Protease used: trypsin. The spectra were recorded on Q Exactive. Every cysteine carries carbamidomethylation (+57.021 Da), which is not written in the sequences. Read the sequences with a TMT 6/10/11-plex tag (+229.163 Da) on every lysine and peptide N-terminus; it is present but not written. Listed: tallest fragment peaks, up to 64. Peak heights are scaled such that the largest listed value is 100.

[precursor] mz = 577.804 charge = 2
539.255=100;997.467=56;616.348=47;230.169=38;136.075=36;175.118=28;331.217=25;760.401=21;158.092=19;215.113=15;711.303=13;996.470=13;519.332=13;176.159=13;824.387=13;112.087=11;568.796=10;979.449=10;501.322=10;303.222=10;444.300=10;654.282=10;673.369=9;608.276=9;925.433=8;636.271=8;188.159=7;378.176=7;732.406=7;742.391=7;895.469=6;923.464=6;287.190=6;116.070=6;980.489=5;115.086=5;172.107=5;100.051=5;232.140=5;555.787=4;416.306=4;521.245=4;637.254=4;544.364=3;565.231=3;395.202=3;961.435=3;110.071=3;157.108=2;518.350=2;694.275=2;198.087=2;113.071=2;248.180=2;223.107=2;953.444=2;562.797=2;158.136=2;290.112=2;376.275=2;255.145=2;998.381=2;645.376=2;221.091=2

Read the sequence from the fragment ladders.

The 2+ precursor at m/z 577.804 corresponds to a neutral mass of 1153.593 Da.

The y series is read from the C-terminus and starts from water plus a proton (19.018):
y1 175.118: +156.100 = R
y2 232.140: +57.022 = G
y3 395.202: +163.062 = Y
y5 539.255: +144.053 = tentatively G + S, order unknown
y6 654.282: +115.027 = a mass that would fit D
y7 711.303: +57.021 = G
y8 824.387: +113.084 = L/I
Last y ion to MH+: 330.21 = T with the terminal +229.16

b series, reading in from the N-terminus, initial value a proton (1.007):
b1 331.217: +330.210 = T with the terminal +229.16
b2 444.300: +113.083 = L/I
b3 501.322: +57.022 = G
b4 616.348: +115.026 = a mass that would fit D
b5 673.369: +57.021 = G
b6 760.401: +87.032 = S
b7 923.464: +163.063 = Y
b8 980.489: +57.025 = G
Last b ion to MH+ minus water: 156.10 = R

The steps fix TLG<gap 115.026>GSYGR, where a mass stands for residues that they leave open. Each L may be isoleucine.

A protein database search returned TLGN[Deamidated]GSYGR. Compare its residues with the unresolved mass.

The gap of 115.026 is N[Deamidated], calculated 115.027.
Whole peptide: calculated 1153.593 Da, measured 1153.593.

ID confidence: firm
Fragment ions:
R-NH3 immonium 112.087
Y immonium 136.075
y1-H2O 157.108
y1-NH3 158.092
y1 175.118
y2-NH3 215.113
internal-YG 221.091
tag ion 230.169
y2 232.140
a1 303.222
b1 331.217
y3-NH3 378.176
y3 395.202
a2 416.306
b2 444.300
b3 501.322
y5-H2O 521.245
y5 539.255
precursor-H2O^2+ 568.796
b4 616.348
y6-H2O 636.271
y6-NH3 637.254
a5 645.376
y6 654.282
b5 673.369
y7-NH3 694.275
y7 711.303
a6 732.406
b6-H2O 742.391
b6 760.401
y8 824.387
a7 895.469
b7 923.464
b8 980.489